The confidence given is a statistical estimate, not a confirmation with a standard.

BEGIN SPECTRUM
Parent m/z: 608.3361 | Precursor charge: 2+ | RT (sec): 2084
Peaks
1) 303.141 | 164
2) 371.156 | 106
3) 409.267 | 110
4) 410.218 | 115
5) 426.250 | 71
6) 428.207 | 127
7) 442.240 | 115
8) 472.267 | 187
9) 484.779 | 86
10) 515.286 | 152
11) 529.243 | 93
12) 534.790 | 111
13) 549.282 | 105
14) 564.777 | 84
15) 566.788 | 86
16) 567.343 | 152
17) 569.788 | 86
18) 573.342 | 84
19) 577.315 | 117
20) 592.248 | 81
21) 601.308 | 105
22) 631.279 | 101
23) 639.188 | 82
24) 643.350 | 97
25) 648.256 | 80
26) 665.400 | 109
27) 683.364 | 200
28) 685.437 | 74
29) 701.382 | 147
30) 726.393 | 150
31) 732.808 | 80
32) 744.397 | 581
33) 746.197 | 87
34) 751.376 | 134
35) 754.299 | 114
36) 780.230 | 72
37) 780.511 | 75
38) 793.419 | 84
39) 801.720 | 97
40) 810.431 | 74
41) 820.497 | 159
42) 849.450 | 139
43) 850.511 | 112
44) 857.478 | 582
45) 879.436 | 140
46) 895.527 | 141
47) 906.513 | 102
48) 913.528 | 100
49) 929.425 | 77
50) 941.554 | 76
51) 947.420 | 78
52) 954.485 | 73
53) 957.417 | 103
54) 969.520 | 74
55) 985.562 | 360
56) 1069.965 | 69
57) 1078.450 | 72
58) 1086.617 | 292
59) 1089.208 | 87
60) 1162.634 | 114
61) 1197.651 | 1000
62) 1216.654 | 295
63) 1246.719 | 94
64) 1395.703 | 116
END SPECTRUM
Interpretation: ETKITQVLHF
Est. probability: 99%
PTMs: none
Formula: C56H90N14O16
Mass error: -6.8 ppm
Order not fixed by the main ion series: V7-L8, H9-F10
Interpreted peaks: y7 (857.478), y6 (744.397), y8 (985.562), y9 (1086.617), b6-H2O (683.364), b4 (472.267), y2 (303.141), y4 (515.286), y6-H2O (726.393), b6 (701.382), b8-H2O (895.527), b8 (913.528), y5 (643.350), y8-NH3^2+ (484.779)

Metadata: The sample material stems from Homo sapiens. Experimental condition: material: pleural effusion cells; clinical group: epithelioid malignant pleural mesothelioma; extract: HLA class I peptides (W6/32 immunoprecipitation). The peptides went into the measurement without being digested by a protease. The mass spectrometer was Bruker Daltonics timsTOF series.